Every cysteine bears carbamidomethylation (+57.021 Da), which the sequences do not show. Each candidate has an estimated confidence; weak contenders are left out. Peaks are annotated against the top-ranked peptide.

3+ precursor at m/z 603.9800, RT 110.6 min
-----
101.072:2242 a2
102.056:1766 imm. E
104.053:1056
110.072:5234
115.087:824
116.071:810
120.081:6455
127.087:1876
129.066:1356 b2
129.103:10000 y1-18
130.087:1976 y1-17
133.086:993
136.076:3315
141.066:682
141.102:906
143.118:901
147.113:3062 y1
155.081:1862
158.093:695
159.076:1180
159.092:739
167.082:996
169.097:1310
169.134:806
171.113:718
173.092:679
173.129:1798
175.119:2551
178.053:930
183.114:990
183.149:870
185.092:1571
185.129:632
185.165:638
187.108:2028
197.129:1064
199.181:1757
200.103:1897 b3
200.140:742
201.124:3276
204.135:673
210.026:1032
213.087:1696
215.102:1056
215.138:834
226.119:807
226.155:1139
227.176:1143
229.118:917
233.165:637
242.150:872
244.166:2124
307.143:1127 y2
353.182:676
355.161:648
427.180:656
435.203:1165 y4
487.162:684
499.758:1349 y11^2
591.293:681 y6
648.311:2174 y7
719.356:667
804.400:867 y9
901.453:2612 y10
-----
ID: GAAQLAELGPPGVGGVGACK selected as M+1 - weak, 60%; GAAQ[Deamidated]LAELGPPGVGGVGACK - very weak, 25%
A deamidated peptide is hard to tell from a heavier isotope of the unmodified one.
Species: Homo sapiens; Precursor neutral mass: 1808.918 Da (M+1 peak)

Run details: The sample was taken from Homo sapiens. Conditions of this sample: material: peripheral blood mononuclear cells; treatment: inflammatory stimulation plus dexamethasone; extract: nuclear proteins; method: Q Exactive LC-MS/MS. Protease for the digest: trypsin. Fragmented using HCD.